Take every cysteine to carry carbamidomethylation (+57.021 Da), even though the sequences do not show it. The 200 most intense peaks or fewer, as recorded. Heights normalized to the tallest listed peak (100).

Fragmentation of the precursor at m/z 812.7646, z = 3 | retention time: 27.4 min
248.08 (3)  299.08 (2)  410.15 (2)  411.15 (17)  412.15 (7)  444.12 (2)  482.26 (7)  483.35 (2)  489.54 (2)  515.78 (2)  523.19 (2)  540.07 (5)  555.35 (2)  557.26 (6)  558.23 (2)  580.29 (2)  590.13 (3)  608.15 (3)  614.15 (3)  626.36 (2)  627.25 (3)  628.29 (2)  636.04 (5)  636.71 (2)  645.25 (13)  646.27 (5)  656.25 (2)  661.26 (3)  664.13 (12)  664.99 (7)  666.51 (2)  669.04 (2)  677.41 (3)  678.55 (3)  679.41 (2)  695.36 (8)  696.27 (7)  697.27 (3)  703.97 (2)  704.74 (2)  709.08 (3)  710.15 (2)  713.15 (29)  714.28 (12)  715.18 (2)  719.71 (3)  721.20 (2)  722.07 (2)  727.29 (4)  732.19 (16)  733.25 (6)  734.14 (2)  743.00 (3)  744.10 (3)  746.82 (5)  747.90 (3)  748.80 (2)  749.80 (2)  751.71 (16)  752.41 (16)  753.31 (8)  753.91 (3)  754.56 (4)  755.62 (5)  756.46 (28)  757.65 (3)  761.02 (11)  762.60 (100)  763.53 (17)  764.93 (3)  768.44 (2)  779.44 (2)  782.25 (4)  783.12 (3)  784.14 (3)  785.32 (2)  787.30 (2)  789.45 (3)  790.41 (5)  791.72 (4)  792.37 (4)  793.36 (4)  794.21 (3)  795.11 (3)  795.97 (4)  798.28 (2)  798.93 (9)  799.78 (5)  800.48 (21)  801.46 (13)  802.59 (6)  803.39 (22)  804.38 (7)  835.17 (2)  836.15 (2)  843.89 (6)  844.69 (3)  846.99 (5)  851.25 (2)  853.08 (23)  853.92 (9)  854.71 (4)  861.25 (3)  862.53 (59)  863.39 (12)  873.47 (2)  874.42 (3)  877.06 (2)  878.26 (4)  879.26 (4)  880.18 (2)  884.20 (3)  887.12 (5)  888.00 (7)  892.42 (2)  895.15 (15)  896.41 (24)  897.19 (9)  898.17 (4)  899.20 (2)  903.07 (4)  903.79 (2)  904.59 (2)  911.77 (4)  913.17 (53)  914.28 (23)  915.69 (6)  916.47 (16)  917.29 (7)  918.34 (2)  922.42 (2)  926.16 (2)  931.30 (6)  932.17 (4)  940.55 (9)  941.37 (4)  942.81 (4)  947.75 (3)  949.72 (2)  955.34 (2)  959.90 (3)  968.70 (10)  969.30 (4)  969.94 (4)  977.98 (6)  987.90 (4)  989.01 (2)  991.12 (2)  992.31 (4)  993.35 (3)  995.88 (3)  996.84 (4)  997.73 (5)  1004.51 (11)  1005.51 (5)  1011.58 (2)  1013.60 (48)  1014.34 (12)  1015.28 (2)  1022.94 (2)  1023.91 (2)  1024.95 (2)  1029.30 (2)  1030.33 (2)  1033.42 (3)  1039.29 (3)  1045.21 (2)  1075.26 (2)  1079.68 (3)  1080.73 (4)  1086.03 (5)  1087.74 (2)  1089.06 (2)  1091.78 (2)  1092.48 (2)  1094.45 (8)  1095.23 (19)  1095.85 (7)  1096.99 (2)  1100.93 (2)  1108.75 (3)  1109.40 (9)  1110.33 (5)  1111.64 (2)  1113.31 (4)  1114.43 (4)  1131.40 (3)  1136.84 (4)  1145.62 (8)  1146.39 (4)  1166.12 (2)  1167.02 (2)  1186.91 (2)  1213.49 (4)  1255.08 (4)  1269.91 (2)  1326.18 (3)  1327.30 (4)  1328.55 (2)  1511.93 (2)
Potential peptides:
#1 SNGGQLGVSIPVGPGSILASYAYTK, 99%
Mods: none
Chemical formula: C109H174N28O35
Precursor error: +1.0 ppm
Share of listed intensity explained: 49%
Neutral mass: 2435.272 Da
Residues the ladder does not order: S1-L6, P11-V12, G13-I17, T24-K25
Peak assignments: 248.08 is y2, 411.15 is y3, 412.15 is y3 iso1, 482.26 is y4, 483.35 is y4 iso1, 557.26 is b6, 558.23 is b6 iso1, 614.15 is b7, 645.25 is y5, 646.27 is y5 iso1, 664.13 is y13 2+, 713.15 is b8, 714.28 is b8 iso1, 732.19 is y6, 733.25 is y6 iso1, 761.02 is b17 2+, 762.60 is y15 2+, 800.48 is b9, 801.46 is b9 iso1, 803.39 is y7, 804.38 is y7 iso1, 853.08 is b19 2+, 862.53 is y17 2+, 896.41 is b20 2+ or b10-NH3, 913.17 is b10, 914.28 is b10 iso1, 916.47 is y8, 917.29 is y8 iso1, 940.55 is y19 2+, 1004.51 is b22-H2O 2+, 1013.60 is b22 2+, 1095.23 is b23 2+, 1109.40 is b12, 1110.33 is b12 iso1

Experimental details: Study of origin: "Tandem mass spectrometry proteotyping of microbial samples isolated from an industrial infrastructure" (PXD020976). Protease: trypsin. Which instrument? LTQ Orbitrap. Fragment m/z values are accurate only to about 0.5.